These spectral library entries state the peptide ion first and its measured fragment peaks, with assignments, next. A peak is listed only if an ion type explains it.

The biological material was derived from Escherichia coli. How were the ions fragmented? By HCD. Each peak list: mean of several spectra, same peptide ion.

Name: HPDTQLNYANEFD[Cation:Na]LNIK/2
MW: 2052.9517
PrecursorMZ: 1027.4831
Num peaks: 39
101.071 5 Imm-Q
110.071 100 Imm-H
120.081 10 Imm-F
129.102 17 y1-18
130.086 11 y1-17
136.076 10 Imm-Y
147.113 23 y1
185.093 6 PD-28 internal
213.087 12 PD internal
217.109 5 b2-18
230.115 5 TQ internal
235.119 75 b2
260.197 12 y2
314.134 8 PDT internal
332.135 49 b3-18
350.146 8 b3
357.217 5 y3-17
374.241 9 y3
398.171 3 FD[Cation:Na]L internal
442.195 7 PDTQ internal
487.325 7 y4
771.406 4 y6
775.322 9 b13-18^2
784.328 7 b13^2
888.889 7 b15-18^2
897.901 4 b15^2
1014.485 5 y8
1018.487 6 p-18^2
1085.531 5 y9
1248.596 7 y10
1345.618 6 y11-17
1362.635 9 y11
1475.722 8 y12
1567.645 8 b13
1603.794 4 y13
1704.815 13 y14
1802.849 5 y15-17
1819.859 8 y15
1916.916 10 y16
Assignment confidence: high, 99%

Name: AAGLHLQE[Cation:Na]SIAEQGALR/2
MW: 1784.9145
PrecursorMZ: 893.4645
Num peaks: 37
101.071 10 Imm-Q
110.071 42 Imm-H
112.087 11 Imm-R-17
115.087 7 a2
143.082 6 b2
157.109 5 y1-18
158.093 12 y1-17
175.119 100 y1
186.088 5 QG internal
200.103 19 b3
201.124 6 SI internal
271.177 9 y2-17
288.203 6 y2
308.172 5 GLH internal
416.263 6 y4
422.252 21 a5
450.246 27 b5
535.336 8 a6
544.321 26 y5
563.331 11 b6
655.354 7 y6-18
685.839 6 b13^2
714.350 12 b14^2
728.866 6 y13-17^2
737.375 8 y13^2
749.868 6 b15^2
814.419 12 a8
842.414 9 b8
884.458 23 p-18^2
884.956 39 p-17^2
944.518 11 y9
1078.521 7 y10-17
1206.573 15 y11-17
1214.616 14 a12
1242.611 16 b12
1319.659 16 y12-17
1456.728 6 y13-17
Assignment confidence: high, 99%

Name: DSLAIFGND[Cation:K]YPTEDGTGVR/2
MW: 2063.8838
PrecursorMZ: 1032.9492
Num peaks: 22
112.087 10 Imm-R-17
120.081 12 Imm-F
136.076 13 Imm-Y
158.093 11 y1-17
175.119 65 y1
272.162 7 SLA internal
298.141 18 b3-18
316.151 15 b3
331.209 10 y3
369.178 7 b4-18
387.186 12 b4
414.248 9 y4-18
471.269 11 y5-18
489.279 100 y5
587.280 20 y6-17
604.309 18 y6
715.343 7 y7-18
733.354 6 y7
931.449 10 y9
971.402 7 b9
1094.507 20 y10
1095.525 9 y10 isotope
Assignment confidence: high, 99%

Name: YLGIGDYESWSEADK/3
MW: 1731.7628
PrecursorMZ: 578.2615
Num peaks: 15
129.102 13 y1-18
130.086 8 y1-17
136.076 100 Imm-Y
147.113 16 y1
159.092 36 Imm-W
249.160 28 a2
262.140 10 y2
277.155 11 b2
284.197 29 LGI internal
333.177 12 y3
334.177 14 b3
343.161 6 GIGD internal
549.252 32 y5
735.331 13 y6
822.362 20 y7
Assignment confidence: high, 99%

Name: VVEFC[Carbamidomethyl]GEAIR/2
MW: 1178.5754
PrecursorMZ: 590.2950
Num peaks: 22
84.045 13 Imm-E-18
86.097 43 Imm-L/I
102.055 10 Imm-E
120.081 25 Imm-F
133.043 10 Imm-C(cam)
158.092 3 y1-17
171.149 100 a2
175.119 24 y1
199.144 53 b2
201.123 9 VE-28 internal
229.118 10 VE internal
288.203 4 y2
328.187 12 b3
353.173 6 y6^2
359.240 11 y3
545.305 26 y5
705.335 28 y6
852.403 35 y7
963.435 6 y8-18
981.446 56 y8
1080.514 5 y9
1081.505 4 y9 isotope
Assignment confidence: high, 99%